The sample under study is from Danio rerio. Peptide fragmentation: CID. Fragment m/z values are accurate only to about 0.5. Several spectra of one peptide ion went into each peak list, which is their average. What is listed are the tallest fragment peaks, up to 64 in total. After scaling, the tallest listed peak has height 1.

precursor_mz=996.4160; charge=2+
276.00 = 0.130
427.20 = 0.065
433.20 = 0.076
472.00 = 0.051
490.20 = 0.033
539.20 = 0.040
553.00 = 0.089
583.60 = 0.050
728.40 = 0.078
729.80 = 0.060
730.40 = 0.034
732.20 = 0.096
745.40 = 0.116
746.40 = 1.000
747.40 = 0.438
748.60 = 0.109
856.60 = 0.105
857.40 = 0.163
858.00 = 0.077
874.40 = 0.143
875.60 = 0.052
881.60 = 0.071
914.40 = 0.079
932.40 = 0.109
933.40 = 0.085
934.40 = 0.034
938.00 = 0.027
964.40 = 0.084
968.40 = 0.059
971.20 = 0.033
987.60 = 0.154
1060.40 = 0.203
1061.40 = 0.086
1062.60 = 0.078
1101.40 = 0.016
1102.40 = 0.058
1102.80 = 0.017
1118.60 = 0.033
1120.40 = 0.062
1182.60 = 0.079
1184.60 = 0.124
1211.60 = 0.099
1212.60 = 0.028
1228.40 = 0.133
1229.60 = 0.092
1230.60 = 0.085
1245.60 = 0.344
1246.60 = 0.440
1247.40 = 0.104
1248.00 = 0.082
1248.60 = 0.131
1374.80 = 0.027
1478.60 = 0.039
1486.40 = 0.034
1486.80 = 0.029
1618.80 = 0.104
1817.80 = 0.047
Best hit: M(ox)QVDQEGQGEQPSEEER
Estimated probability: 0.99
Mods: oxidation on M1 | Elemental formula: C77H122N24O36S | Monoisotopic mass: 1990.8174 Da | Bonds covered: 9 of 16
Annotation: b2 at 276.00 | y3 at 433.20 | b4 at 490.20 | y6-H2O at 728.40 | b6-NH3 at 730.40 | y6 at 746.40 | y7-NH3 at 857.40 | y7 at 874.40 | y7 13C at 875.60 | b8-H2O at 914.40 | b8 at 932.40 | p-H2O++ at 987.60 | y9 at 1060.40 | y9 13C at 1061.40 | b10-NH3 at 1101.40 | b10 at 1118.60 | b11-H2O or y11-NH3 at 1228.40 | y11 at 1245.60 | b11 at 1246.60 | b11 13C at 1247.40 | y12 at 1374.80 | b16 at 1817.80